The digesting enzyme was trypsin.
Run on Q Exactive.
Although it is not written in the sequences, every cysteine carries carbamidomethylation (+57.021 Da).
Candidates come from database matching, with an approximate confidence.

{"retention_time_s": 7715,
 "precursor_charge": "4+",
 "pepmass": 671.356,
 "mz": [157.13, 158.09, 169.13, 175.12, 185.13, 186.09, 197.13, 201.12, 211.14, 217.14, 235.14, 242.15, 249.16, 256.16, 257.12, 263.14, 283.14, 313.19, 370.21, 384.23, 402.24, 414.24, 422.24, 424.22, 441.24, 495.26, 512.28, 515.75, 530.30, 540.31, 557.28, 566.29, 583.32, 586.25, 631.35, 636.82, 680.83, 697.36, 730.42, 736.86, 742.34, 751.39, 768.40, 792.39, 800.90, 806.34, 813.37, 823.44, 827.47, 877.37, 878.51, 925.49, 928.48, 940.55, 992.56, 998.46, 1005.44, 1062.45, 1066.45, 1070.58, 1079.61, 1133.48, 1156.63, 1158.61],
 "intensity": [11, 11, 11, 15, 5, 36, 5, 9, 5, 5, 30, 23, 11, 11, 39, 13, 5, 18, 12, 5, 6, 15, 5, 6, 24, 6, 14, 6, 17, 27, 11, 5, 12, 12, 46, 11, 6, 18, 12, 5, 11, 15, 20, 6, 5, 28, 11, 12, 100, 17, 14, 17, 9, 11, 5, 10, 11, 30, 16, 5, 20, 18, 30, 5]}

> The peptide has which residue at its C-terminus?
Arginine, R.

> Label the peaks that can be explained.
ion	m/z
y7+	827.47
y5+	631.35
y10+	1156.63
int QALQ	441.24
int ALQ	313.19
y4+	530.30
y16++	925.49
y1+	175.12
y7++	414.24
y13+++	512.28
y6+	730.42
y1-NH3+	158.09
b3+	256.16
y8+	940.55
b17++	928.48
y3+	402.24
b4+	384.23
b11-NH3++	566.29

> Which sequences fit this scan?
AALQALQHPSMQHLSELPVTQQVR
Probability correct: 0.98

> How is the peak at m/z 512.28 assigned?
m/z 512.28 is identified as y13+++, representing the last 13 residues (QHLSELPVTQQVR), charge 3+.